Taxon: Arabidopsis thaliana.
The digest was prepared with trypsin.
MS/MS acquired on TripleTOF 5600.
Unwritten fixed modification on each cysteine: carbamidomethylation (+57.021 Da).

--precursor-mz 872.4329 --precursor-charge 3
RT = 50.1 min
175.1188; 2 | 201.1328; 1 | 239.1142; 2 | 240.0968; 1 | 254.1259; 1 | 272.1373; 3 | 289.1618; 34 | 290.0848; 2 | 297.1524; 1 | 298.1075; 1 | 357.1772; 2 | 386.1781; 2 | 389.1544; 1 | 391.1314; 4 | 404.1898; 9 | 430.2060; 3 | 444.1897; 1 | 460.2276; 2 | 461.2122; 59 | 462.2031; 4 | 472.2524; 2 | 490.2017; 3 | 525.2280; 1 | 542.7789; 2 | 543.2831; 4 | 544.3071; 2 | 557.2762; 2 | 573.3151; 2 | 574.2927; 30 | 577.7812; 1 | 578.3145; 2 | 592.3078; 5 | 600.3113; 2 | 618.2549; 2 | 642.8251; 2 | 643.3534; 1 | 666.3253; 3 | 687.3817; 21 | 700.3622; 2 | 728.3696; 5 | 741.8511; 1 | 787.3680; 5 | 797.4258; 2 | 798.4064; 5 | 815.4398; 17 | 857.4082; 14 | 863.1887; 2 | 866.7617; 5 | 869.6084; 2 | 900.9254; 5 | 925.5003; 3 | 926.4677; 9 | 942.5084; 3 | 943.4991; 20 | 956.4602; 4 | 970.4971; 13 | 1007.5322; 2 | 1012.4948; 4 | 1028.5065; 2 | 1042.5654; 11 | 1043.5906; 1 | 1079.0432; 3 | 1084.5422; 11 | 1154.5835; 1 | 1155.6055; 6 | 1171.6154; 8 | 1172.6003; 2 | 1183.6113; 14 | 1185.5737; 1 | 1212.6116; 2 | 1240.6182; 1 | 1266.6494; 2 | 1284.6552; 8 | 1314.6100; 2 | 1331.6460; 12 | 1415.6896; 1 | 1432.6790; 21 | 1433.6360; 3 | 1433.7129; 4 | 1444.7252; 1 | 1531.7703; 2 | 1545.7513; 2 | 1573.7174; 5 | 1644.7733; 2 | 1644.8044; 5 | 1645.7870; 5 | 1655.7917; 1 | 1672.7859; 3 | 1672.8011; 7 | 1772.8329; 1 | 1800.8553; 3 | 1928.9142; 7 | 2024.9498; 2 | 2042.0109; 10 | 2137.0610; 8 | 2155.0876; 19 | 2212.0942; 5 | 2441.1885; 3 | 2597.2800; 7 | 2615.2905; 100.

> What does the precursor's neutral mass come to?
With 1.00728 as the proton mass, (m/z − 1.00728) × 3 = 2614.277 Da.

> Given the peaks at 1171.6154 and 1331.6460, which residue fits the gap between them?
Spacing 160.0306 -> cysteine (C) with carbamidomethylation, residue mass 160.0306.

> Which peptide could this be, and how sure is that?
GRDTLGQEINVTCEVQQLLGN[Deamidated]NR
Confidence: 0.98

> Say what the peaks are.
{"175.12": "y_1", "289.16": "y_2", "404.19": "y_3", "461.21": "y_4", "574.29": "y_5", "687.38": "y_6", "815.44": "y_7", "943.50": "y_8", "472.25": "y_8++", "1042.57": "y_9", "1171.62": "y_10", "1331.65": "y_11", "666.33": "y_11++", "1432.68": "y_12", "1531.77": "y_13", "1645.79": "y_14", "430.21": "b_4", "543.28": "b_5", "600.31": "b_6", "728.37": "b_7", "857.41": "b_8", "970.50": "b_9", "1084.54": "b_10", "542.78": "b_10++", "1183.61": "b_11", "592.31": "b_11++", "1284.66": "b_12", "642.83": "b_12++", "1573.72": "b_14", "787.37": "b_14++", "1672.80": "b_15", "1800.86": "b_16", "900.93": "b_16++", "1928.91": "b_17", "2042.01": "b_18", "2155.09": "b_19", "2212.09": "b_20", "2441.19": "b_22", "272.14": "y_2-NH3", "386.18": "y_3-H2O", "444.19": "y_4-NH3", "557.28": "y_5-NH3", "798.41": "y_7-NH3", "926.47": "y_8-NH3", "1154.58": "y_10-NH3", "1314.61": "y_11-NH3", "1028.51": "y_18-NH3++", "1266.65": "b_12-H2O", "1655.79": "b_15-NH3", "956.46": "b_17-NH3++", "2024.95": "b_18-NH3", "1012.49": "b_18-H2O++", "2137.06": "b_19-H2O", "942.51": "a_9", "1644.80": "a_15", "866.76": "p-NH3+++", "2615.29": "p", "357.18": "int EIN", "391.13": "int TCE"}

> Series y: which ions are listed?
y1, y2, y3, y4, y5, y6, y7, y8, y9, y10, y11, y12, y13 and y14.